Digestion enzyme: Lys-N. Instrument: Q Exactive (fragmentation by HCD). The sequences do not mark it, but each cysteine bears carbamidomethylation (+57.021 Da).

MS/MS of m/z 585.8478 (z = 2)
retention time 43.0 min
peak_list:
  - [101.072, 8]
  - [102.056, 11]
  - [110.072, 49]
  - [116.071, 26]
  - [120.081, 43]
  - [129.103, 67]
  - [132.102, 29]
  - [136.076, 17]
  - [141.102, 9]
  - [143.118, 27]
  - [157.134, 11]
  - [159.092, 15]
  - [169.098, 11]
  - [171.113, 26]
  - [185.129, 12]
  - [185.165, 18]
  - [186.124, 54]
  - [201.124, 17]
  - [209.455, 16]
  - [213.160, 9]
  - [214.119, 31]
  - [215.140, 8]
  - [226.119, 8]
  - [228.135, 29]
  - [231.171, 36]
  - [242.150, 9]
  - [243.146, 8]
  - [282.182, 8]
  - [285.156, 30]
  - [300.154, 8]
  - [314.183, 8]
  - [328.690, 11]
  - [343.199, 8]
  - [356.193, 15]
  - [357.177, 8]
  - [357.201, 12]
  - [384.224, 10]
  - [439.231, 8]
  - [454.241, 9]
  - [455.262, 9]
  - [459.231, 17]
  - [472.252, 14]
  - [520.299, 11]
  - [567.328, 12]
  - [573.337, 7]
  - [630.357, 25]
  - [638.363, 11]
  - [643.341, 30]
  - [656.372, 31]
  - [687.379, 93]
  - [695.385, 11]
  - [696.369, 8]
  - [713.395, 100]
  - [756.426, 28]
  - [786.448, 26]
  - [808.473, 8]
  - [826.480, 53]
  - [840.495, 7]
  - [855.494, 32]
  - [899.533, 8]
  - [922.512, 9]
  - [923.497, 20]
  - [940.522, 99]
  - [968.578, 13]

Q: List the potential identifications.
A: KNAGTIAGLNVL
Match probability: 0.99

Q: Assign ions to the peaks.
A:
| m/z | ion |
|---|---|
| 713.40 | b8 |
| 940.52 | b10 |
| 826.48 | b9 |
| 231.17 | y2 |
| 656.37 | b7 |
| 285.16 | internal GLN |
| 132.10 | y1 |
| 923.50 | b10-NH3 |
| 356.19 | internal AGLN |
| 472.25 | b5 |
| 357.20 | b8++ |
| 567.33 | b6-H2O |
| 520.30 | b11++ |
| 328.69 | b7++ |
| 695.39 | b8-H2O |
| 638.36 | b7-H2O |
| 384.22 | internal GLNV |
| 213.16 | y2-H2O |
| 922.51 | b10-H2O |
| 242.15 | internal IAG |
| 454.24 | b5-H2O |
| 696.37 | b8-NH3 |
| 243.15 | b2 |
| 226.12 | b2-NH3 |
| 314.18 | b3 |
| 343.20 | internal AGTI |
| 808.47 | b9-H2O |

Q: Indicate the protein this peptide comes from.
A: Endoplasmic reticulum chaperone BIP (A0A1I8IVM0), residues 396 to 407; the same sequence is also encoded elsewhere (other genes: 1).

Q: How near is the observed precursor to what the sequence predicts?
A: Theoretical m/z 585.8457; mass error +3.6 ppm.

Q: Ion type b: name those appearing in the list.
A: b2, b3, b5, b7, b8, b9, b10 and b11.

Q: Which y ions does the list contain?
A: y1 and y2.